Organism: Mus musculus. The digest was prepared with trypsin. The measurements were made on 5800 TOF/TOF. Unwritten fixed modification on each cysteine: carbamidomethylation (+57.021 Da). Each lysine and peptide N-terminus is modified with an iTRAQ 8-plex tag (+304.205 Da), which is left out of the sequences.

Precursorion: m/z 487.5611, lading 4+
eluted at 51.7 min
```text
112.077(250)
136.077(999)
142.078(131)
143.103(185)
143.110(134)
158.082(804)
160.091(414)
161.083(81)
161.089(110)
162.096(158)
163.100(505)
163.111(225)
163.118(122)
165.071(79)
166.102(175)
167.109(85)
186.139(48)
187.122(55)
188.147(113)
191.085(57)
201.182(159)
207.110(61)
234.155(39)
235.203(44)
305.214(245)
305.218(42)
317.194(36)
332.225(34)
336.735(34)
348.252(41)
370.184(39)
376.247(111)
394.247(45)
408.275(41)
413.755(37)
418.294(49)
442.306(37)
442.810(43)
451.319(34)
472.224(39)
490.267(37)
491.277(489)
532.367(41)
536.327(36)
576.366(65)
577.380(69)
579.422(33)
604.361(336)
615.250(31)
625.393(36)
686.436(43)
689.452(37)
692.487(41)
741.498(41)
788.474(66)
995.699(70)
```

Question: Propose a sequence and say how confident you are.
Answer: ADLIAYLKK, 90%

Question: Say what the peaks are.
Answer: immonium Y = 136.077, b2 = 491.277, b3 = 604.361, whole tag = 305.214, b1 = 376.247, b5 = 788.474, a3 = 576.366, a1 = 348.252, y2²⁺ = 442.306, y1 = 451.319